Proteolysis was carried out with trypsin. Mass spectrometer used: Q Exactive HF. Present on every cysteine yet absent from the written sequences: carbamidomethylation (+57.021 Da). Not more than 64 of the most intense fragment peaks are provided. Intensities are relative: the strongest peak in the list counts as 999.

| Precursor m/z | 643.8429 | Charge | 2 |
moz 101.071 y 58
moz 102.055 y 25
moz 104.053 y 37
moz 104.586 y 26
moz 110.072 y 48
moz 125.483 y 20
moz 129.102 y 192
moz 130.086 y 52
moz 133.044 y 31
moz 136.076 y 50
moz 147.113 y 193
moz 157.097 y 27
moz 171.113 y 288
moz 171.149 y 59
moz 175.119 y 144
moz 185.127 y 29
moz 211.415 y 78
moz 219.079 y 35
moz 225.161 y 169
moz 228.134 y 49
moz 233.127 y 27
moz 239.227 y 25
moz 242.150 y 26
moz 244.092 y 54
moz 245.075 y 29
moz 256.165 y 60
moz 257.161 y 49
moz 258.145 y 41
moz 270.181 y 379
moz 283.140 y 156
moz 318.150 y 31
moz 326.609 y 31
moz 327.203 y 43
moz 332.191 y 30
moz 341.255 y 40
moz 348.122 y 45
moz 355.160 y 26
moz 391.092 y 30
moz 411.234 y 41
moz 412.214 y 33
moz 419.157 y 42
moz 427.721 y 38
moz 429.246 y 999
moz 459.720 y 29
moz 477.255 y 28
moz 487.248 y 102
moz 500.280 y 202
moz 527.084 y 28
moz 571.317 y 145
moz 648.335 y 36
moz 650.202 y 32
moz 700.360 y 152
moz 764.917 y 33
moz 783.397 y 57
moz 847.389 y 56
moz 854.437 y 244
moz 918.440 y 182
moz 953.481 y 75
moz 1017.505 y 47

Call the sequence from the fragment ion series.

Charge 2+ and m/z 643.8429 put the neutral mass of the precursor at 1285.671 Da.

y ions: C-terminus first, starting mass water plus a proton (19.018):
y1 147.113: +128.095 = K
y3 332.191: +185.078 = a gap (could be A + N, or G + Q, in either order)
y4 429.246: +97.055 = P
y5 500.280: +71.034 = A
y6 571.317: +71.037 = A
y7 700.360: +129.043 = E
y8 847.389: +147.029 = M(+15.99)
y9 918.440: +71.051 = A
y10 1017.505: +99.065 = V
How far from the last y ion to MH+? 269.17 = a gap (could be L/I + R, in either order)

b ions read from the N-terminal end; the starting point is a proton (1.007):
b2 171.113: +170.106 = a gap (could be A + V, or G + L/I, in either order)
b3 270.181: +99.068 = V

Putting the steps together: {170.106}VVAM[Oxidation]EAAP{185.078}K. This is not a full sequence.

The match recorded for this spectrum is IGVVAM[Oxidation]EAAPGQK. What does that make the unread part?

170.106 = IG (calculated 170.106)
185.078 = GQ (calculated 185.080)
Whole peptide: calculated 1285.670 Da, measured 1285.671.

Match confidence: confident, 99%
Explained peaks:
101.07 imm. Q
102.06 imm. E
104.05 imm. M
129.10 y1-H2O
130.09 y1-NH3
147.11 y1
157.10 int. GV
171.11 b2
219.08 int. AM[Oxidation]
256.17 int. GVV
257.16 y2-H2O
258.15 y2-NH3
270.18 b3
283.14 int. PGQ
318.15 int. VAM[Oxidation]
327.20 int. GVVA
332.19 y3
348.12 int. AM[Oxidation]E
411.23 y4-H2O
412.21 y4-NH3
419.16 int. AM[Oxidation]EA
427.72 y9-CH4SO(2+)
429.25 y4
459.72 y9(2+)
500.28 y5
571.32 y6
700.36 y7
783.40 y8-CH4SO
847.39 y8
854.44 y9-CH4SO
918.44 y9
1017.51 y10